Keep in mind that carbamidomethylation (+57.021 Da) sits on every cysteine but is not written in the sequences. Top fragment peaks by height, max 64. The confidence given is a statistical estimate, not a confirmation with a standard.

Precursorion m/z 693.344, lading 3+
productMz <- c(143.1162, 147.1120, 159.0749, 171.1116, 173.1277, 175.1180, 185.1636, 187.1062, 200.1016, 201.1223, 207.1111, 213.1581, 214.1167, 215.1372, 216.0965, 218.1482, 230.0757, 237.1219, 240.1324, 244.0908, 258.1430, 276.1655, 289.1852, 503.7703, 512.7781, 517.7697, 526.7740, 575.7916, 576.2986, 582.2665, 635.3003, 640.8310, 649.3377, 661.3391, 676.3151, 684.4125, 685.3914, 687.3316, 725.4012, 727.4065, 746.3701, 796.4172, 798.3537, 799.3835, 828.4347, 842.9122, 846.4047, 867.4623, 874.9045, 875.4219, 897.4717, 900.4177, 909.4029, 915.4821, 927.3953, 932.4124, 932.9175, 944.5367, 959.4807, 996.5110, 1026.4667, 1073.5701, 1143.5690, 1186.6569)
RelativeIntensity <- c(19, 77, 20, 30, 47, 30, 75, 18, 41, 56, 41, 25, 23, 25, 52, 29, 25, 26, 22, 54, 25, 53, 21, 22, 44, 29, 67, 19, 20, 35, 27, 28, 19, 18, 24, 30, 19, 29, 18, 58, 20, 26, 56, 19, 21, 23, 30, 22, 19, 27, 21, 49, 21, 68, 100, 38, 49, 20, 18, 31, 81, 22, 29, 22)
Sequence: ARGITIN[Deamidated]TSHVEYETETR
Est. probability: 85%
Modifications: deamidation on N7
Chemical formula: C87H140N26O33
Calculated monoisotopic mass: 2077.0076 Da
Backbone bonds with an ion: 8 of 17
Observed mass: 2077.010 Da
Residues whose order the peaks leave open: A1-N7, T8-S9, E14-E16
Peaks accounted for:
ion	m/z
y1	175.1180
y2	276.1655
y5	635.3003
y6	798.3537
y7	927.3953
y8	1026.4667
y9^2	582.2665
b7	727.4065
b9	915.4821
b10^2	526.7740
b12^2	640.8310
b9-H2O	897.4717
b10-H2O^2	517.7697
p-H2O^3	687.3316

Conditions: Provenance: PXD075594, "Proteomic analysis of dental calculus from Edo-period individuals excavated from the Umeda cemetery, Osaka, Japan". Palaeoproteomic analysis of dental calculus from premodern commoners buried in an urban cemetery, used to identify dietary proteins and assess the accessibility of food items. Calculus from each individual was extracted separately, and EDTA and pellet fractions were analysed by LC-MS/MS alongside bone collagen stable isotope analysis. Experimental condition: organism: Homo sapiens; material: dental calculus (archaeological). For digestion, trypsin was used. For these measurements the instrument was Q Exactive Plus and fragmentation was done by HCD.